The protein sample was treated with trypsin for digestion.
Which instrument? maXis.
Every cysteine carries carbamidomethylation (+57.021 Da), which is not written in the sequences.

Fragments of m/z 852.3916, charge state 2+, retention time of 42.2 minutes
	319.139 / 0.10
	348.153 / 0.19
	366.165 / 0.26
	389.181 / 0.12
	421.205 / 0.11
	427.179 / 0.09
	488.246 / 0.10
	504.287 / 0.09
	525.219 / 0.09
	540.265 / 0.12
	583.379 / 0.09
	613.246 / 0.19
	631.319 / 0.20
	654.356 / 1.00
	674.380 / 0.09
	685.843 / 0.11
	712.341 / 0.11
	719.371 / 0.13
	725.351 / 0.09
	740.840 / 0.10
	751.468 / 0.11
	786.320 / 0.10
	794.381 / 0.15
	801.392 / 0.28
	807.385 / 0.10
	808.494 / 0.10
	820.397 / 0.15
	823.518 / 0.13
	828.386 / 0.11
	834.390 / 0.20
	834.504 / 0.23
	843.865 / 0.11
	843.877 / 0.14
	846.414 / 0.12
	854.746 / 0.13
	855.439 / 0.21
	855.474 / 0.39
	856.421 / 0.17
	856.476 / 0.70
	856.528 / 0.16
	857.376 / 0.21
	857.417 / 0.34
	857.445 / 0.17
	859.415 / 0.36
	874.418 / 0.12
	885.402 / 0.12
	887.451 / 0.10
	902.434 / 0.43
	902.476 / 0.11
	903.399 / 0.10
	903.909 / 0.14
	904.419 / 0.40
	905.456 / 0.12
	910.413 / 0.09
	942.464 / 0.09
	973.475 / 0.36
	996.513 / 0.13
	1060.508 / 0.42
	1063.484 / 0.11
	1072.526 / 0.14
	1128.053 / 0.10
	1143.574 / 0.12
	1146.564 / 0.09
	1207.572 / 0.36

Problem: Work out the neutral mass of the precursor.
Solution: With 1.00728 as the proton mass, (m/z − 1.00728) × 2 = 1702.769 Da.

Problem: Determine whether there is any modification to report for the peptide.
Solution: Yes, this peptide has oxidation on M9.

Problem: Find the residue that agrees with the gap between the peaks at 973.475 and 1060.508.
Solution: Difference 87.033, in line with serine (S) (residue mass 87.032).

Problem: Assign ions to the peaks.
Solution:
  654.356 y6
  801.392 y7
  902.434 y8
  973.475 y9
  1060.508 y10
  1207.572 y11
  366.165 b3
  903.399 b8
  996.513 y10-CH4SO
  1143.574 y11-CH4SO
  348.153 b3-H2O
  820.397 prec-CH4SO^2+
  843.877 prec-NH3^2+

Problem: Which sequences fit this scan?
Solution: TTYMFSATM(ox)PPGVER (prob. 99%)

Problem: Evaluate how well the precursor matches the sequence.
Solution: The expected m/z is 852.3920, making the error -0.5 ppm.

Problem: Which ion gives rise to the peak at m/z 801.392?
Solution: m/z 801.392 is due to y7, that is, the last 7 residues (MPPGVER), charge 1+.